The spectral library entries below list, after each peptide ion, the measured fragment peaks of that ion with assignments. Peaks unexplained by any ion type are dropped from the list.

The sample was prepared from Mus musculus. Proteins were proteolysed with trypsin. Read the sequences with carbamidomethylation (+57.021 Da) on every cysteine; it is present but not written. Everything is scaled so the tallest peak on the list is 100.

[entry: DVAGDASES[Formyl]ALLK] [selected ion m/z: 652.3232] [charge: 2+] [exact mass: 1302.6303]
• (102.055,2) [E immonium]
• (129.102,14) [y(1)-H2O]
• (130.086,6) [y(1)-NH3]
• (147.113,13) [y(1)]
• (187.108,100) [a(2)]
• (215.103,45) [b(2)]
• (244.092,16) [AGD internal]
• (260.197,6) [y(2)]
• (286.140,6) [b(3)]
• (315.130,2) [AGDA internal]
• (373.281,4) [y(3)]
• (444.318,2) [y(4)]
• (559.344,3) [y(5)]
• (688.394,3) [y(6)]
• (775.421,10) [y(7)]
• (846.465,7) [y(8)]
• (961.489,7) [y(9)]
• (1018.503,10) [y(10)]
• (1089.538,14) [y(11)]
• (1090.542,17) [y(11)+i]
Match confidence: 0.90